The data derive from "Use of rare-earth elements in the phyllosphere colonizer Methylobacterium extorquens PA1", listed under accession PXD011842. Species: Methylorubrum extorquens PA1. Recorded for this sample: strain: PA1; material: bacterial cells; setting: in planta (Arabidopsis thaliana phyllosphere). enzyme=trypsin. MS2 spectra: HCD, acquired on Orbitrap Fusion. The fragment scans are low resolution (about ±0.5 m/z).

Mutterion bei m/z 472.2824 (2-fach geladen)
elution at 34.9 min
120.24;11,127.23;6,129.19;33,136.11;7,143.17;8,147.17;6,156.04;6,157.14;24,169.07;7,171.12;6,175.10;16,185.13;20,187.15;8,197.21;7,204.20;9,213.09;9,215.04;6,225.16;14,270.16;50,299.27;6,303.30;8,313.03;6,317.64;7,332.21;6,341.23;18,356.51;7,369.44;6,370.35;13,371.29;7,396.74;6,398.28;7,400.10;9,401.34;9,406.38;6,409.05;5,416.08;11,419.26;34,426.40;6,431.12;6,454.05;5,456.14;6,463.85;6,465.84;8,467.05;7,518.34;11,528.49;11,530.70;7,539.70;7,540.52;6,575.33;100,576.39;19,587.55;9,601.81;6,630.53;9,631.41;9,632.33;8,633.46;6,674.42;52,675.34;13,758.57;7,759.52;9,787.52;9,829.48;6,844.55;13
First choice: VGLVGVSGAGK
Est. probability: 99%
Lower-ranked matches: none found
Mods: none
Calculated mass: 942.5498 Da
Backbone bonds with an ion: 9 of 10
Neutral mass: 942.550 Da
Residues the ladder does not order: G8-A9
Peak annotations: 129.19 is a2 or y1-H2O | 147.17 is y1 | 157.14 is b2 | 187.15 is y2-NH3 | 204.20 is y2 | 270.16 is b3 | 332.21 is y4 | 341.23 is a4 | 398.28 is a5 | 419.26 is y5 | 426.40 is b5 | 518.34 is y6 | 575.33 is y7 | 576.39 is y7+i | 674.42 is y8 | 675.34 is y8+i | 787.52 is y9 | 844.55 is y10